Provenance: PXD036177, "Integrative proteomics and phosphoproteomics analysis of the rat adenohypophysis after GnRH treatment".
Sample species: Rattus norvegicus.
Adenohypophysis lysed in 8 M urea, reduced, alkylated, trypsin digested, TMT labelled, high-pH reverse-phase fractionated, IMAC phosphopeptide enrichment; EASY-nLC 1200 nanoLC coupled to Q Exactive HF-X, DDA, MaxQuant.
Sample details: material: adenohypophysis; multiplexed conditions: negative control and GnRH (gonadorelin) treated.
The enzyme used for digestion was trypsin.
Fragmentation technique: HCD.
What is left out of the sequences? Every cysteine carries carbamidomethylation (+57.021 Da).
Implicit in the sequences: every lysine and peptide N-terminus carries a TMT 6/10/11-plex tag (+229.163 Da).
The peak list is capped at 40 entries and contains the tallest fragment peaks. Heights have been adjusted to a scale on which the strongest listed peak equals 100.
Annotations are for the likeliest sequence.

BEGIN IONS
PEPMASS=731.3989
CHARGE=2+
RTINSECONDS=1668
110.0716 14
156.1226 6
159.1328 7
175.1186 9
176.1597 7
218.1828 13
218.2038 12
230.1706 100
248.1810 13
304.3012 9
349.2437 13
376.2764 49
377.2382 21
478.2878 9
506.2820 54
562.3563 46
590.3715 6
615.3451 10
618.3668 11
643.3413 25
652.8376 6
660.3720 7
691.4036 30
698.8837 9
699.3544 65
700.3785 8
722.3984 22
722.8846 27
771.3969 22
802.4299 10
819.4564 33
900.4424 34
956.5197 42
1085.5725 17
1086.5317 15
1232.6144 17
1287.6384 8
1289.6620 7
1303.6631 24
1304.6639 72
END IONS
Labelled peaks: y1 376.2764 | y2 562.3563 | y3 691.4036 | y4 819.4564 | y5 956.5197 | y6 1085.5725 | b1 377.2382 | b2 506.2820 | b3 643.3413 | b4 771.3969 | b5 900.4424 | b6 1086.5317 | y4-NH3 802.4299 | a1 349.2437 | a2 478.2878 | a3 615.3451 | parent-H2O++ 722.3984 | parent-NH3++ 722.8846 | Imm-H 110.0716 | tag ion 230.1706
Proposed peptide: FEHQEWK, probability 0.99
PTMs: only the fixed ones; Formula: C63[13C]8H102N14[15N]2O17; Matched intensity: 65%; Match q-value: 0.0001; From protein: Signal recognition particle subunit SRP68 (Srp68, A0A8I6G2B2); Residues the ladder does not order: none